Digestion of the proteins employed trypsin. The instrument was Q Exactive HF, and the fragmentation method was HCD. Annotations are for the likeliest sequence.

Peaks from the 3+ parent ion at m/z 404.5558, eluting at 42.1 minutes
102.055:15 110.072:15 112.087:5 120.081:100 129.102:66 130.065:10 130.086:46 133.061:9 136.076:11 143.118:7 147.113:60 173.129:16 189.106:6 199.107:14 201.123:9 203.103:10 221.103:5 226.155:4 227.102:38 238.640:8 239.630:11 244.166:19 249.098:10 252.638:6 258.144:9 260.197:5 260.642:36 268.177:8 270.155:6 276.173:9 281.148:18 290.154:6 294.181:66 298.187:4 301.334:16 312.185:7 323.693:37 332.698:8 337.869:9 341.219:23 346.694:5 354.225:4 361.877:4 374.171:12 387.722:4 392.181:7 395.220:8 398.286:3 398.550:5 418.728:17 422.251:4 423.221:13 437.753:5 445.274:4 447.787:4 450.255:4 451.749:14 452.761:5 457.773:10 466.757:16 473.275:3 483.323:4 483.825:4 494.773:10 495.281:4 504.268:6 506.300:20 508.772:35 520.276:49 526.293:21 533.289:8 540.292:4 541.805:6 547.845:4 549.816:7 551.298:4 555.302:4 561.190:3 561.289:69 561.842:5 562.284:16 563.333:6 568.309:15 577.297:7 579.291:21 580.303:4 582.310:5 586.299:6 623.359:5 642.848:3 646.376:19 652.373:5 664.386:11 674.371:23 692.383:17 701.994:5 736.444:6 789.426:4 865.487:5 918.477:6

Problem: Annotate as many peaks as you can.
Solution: y(1) +K = 147.11 | y(2) +F = 294.18 | y(3) +E = 423.22 | y(4) +P = 520.28 | y(4)++ = 260.64 | y(8)++ = 473.28 | y(9)++ +H = 541.81 | b(5) = 579.29 | b(5)++ = 290.15 | b(6) +I = 692.38 | b(6)++ = 346.69 | b(7) +P = 789.43 | b(7)++ = 395.22 | b(8) +E = 918.48 | y(1)-H2O = 129.10 | y(1)-NH3 = 130.09 | y(9)-NH3++ = 533.29 | b(2)-H2O = 249.10 | b(3)-H2O++ = 203.10 | b(4)-H2O = 504.27 | b(4)-H2O++ = 252.64 | b(5)-H2O = 561.29 | b(5)-H2O++ = 281.15 | b(6)-H2O = 674.37 | a(1) = 102.06 | a(6) = 664.39 | p-H2O+++ = 398.55 | int(PE-CO) = 199.11 | int(PE) = 227.10 | int(PEF) = 374.17 | int(HRVG) = 450.26 | imm(H) = 110.07 | imm(R-NH3) = 112.09 | imm(F) = 120.08

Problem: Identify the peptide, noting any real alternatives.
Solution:
#1 EHRVGIPEFK: high, 99%

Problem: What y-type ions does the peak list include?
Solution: y1, y2, y3, y4, y8 and y9.

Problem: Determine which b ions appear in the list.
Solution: b5, b6, b7 and b8.

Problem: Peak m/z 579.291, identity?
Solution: The peak at m/z 579.291 is assigned to b(5), which represents the first 5 residues (EHRVG), charge 1+.

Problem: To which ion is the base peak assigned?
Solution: m/z 120.081, ion imm(F), the immonium ion of phenylalanine.